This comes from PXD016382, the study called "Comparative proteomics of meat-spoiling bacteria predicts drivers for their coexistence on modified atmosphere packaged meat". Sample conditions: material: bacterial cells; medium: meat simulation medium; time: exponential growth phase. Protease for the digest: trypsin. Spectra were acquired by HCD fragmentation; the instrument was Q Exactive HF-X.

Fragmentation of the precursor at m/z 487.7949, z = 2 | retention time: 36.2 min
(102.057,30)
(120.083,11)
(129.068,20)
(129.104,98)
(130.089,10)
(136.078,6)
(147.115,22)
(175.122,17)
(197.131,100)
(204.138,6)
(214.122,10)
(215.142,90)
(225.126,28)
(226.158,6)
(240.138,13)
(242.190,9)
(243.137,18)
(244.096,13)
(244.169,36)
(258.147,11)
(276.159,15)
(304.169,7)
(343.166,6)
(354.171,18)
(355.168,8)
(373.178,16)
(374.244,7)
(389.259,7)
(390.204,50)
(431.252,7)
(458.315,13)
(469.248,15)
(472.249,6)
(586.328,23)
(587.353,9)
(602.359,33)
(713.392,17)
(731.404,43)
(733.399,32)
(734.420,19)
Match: IKFPDGAVK, good, 90%
Formula: C46H75N11O12
Calculated mass: 973.5597 Da
Precursor error: +16.0 ppm
Matched intensity: 25%
Bonds covered: 5 of 8
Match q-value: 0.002
Source protein: Threonine--tRNA ligase (thrS, A0A2X0S0J4)
Observed mass: 973.575 Da
Residues the ladder does not order: P4-D5, G6-V8
Peak assignments: 120.083 (immonium F); 129.104 (y1-H2O); 130.089 (y1-NH3); 147.115 (y1); 242.190 (b2); 374.244 (y4); 389.259 (b3); 431.252 (y8²⁺); 472.249 (y5-NH3); 586.328 (y6); 733.399 (y7)